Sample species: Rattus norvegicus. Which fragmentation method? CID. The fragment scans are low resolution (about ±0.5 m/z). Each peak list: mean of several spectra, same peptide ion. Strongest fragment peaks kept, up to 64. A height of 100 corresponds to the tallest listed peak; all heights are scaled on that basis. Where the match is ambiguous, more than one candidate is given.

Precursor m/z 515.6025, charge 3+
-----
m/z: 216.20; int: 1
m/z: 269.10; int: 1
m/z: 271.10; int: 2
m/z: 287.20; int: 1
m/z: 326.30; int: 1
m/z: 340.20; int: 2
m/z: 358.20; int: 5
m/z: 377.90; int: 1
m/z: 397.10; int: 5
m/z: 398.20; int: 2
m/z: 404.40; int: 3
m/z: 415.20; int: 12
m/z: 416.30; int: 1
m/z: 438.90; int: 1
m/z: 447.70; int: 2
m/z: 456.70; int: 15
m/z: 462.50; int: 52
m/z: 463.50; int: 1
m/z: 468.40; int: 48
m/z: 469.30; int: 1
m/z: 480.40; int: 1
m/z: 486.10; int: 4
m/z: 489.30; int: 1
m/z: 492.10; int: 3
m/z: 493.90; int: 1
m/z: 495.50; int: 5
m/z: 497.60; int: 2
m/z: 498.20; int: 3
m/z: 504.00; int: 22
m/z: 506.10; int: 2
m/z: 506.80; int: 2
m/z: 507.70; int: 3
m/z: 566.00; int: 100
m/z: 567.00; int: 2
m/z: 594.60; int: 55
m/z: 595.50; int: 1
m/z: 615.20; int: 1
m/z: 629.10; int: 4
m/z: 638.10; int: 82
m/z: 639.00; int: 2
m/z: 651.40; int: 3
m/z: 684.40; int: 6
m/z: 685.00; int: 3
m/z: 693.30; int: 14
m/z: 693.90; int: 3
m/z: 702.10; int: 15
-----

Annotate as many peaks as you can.
m/z 651.40: y6
m/z 404.40: y7²⁺
m/z 566.00: y10²⁺
m/z 594.60: y11²⁺
m/z 638.10: y12²⁺
m/z 702.10: y13²⁺
m/z 468.40: y13³⁺
m/z 358.20: b4
m/z 415.20: b5
m/z 693.30: y13-H2O²⁺ or y13-NH3²⁺
m/z 416.30: b5 iso1

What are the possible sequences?
AAQSGPPERPGPPQR
Match confidence: 99%